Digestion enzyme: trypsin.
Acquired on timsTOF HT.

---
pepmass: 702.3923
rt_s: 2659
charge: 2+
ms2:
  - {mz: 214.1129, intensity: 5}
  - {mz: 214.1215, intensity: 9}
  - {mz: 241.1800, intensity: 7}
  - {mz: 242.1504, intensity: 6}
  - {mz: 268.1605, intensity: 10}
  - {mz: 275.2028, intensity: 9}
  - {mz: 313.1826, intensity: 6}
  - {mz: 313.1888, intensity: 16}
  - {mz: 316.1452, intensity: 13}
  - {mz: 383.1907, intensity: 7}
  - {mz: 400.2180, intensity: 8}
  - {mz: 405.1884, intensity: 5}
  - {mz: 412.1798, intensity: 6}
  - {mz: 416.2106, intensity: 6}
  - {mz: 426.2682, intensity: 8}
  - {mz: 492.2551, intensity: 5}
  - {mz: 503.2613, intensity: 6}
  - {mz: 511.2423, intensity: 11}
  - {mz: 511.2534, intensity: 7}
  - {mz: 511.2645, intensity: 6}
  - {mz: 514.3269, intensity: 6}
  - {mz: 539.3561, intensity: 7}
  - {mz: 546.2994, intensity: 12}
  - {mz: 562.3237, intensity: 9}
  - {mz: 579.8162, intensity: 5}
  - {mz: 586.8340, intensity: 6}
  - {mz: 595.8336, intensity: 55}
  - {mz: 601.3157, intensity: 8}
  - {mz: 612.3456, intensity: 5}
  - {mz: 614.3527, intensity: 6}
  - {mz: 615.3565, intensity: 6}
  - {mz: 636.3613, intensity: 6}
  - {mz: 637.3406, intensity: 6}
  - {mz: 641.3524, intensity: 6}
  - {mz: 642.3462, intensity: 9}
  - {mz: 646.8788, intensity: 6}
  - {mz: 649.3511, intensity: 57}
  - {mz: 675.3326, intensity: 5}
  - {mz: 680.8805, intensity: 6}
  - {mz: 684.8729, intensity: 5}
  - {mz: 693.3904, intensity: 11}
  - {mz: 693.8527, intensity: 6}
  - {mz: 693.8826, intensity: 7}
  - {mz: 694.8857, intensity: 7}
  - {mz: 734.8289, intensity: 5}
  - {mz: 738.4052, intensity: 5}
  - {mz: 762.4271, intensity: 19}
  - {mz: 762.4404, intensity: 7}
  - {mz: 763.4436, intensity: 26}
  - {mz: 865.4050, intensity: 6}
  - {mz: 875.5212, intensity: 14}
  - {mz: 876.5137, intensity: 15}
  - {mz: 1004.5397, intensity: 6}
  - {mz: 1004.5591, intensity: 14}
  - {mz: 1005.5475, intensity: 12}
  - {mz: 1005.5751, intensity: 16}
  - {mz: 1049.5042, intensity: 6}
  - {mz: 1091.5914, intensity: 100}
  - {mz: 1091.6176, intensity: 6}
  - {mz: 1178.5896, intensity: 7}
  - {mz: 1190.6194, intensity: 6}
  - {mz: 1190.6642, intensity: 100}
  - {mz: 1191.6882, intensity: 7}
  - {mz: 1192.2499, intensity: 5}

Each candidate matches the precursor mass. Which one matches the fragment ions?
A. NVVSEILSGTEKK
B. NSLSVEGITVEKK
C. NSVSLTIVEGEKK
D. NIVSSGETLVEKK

A. b and y ion matches: 14 for A, 1 for B, 1 for C and 1 for D.

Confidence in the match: 99%
Fragment annotation: {"214.1215": "b2", "275.2028": "y2", "313.1888": "b3", "383.1907": "b4-NH3", "400.2180": "b4", "416.2106": "internal GTEK", "511.2534": "b5-H2O", "546.2994": "y10^2", "562.3237": "y5", "586.8340": "y11-H2O^2", "595.8336": "y11^2", "614.3527": "a6", "636.3613": "y12-H2O^2", "642.3462": "b6", "649.3511": "y6", "693.3904": "precursor-H2O^2", "693.8826": "precursor-NH3^2", "738.4052": "b7-NH3", "762.4404": "y7", "875.5212": "y8", "1004.5591": "y9", "1091.5914": "y10", "1190.6642": "y11"}